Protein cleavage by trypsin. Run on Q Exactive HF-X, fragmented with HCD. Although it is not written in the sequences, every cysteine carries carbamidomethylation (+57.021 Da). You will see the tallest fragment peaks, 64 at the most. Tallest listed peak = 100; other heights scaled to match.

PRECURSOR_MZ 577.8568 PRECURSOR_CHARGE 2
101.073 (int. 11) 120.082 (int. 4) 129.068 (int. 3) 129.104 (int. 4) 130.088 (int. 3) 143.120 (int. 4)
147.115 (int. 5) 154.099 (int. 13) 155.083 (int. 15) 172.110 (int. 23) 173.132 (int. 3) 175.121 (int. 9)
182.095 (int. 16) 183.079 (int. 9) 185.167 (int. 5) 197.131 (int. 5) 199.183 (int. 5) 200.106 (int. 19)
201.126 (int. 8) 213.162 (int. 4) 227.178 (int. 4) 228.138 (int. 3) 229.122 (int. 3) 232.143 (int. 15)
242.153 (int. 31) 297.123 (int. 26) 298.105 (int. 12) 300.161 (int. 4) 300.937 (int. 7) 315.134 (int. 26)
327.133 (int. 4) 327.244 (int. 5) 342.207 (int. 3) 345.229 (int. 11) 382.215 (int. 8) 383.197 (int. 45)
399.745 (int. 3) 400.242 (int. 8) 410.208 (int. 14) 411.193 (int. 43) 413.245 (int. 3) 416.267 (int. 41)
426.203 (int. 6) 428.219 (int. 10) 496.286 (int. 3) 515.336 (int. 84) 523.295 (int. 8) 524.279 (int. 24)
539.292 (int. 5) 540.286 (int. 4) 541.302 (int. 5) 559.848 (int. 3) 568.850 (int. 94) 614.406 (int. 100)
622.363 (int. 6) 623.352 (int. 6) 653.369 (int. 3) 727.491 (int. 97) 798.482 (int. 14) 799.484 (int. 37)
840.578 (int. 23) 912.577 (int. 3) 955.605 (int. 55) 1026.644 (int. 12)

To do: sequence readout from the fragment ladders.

The precursor ion at m/z 577.8568 carries charge 2+, so its neutral mass is 1153.699 Da.

y fragments, read from the C-terminus, starting with one water and one proton (19.018):
y1 175.121: +156.103 = R
y2 232.143: +57.022 = G
y3 345.229: +113.086 = L/I
y4 416.267: +71.038 = A
y5 515.336: +99.069 = V
y6 614.406: +99.070 = V
y7 727.491: +113.085 = L/I
y8 840.578: +113.087 = L/I
y9 955.605: +115.027 = D
y10 1026.644: +71.039 = A
Gap between the last y ion and the whole peptide (MH+): 128.06 = Q

From the N-terminus, the b series, with one proton (1.007) as its origin:
b2 200.106: +199.099 = a gap that could be A + Q
b3 315.134: +115.028 = D
b4 428.219: +113.085 = L/I
b5 541.302: +113.083 = L/I

This spectrum was matched to QADILVVAIGR, which has a computed mass of 1153.682 Da. The mass differences alone cannot distinguish L from I.

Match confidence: 0.99
What each peak is: a1+ at 101.073, a2+ at 172.110, y1+ at 175.121, b2-H2O+ at 182.095, b2-NH3+ at 183.079, internal-LV-CO at 185.167, internal-IL-CO at 199.183, b2+ at 200.106, internal-DI-CO at 201.126, internal-LV at 213.162, internal-IL at 227.178, internal-DI at 229.122, y2+ at 232.143, internal-AIG at 242.153, b3-H2O+ at 297.123, b3-NH3+ at 298.105, internal-ADI at 300.161, b3+ at 315.134, internal-DIL at 342.207, y3+ at 345.229, b4-H2O+ at 410.208, b4-NH3+ at 411.193, internal-ADIL at 413.245, y4+ at 416.267, b4+ at 428.219, y5+ at 515.336, b5-H2O+ at 523.295, b5-NH3+ at 524.279, b5+ at 541.302, p-H2O++ at 568.850, y6+ at 614.406, b6-H2O+ at 622.363, b6-NH3+ at 623.352, y7+ at 727.491, y8+ at 840.578, y9+ at 955.605, y10+ at 1026.644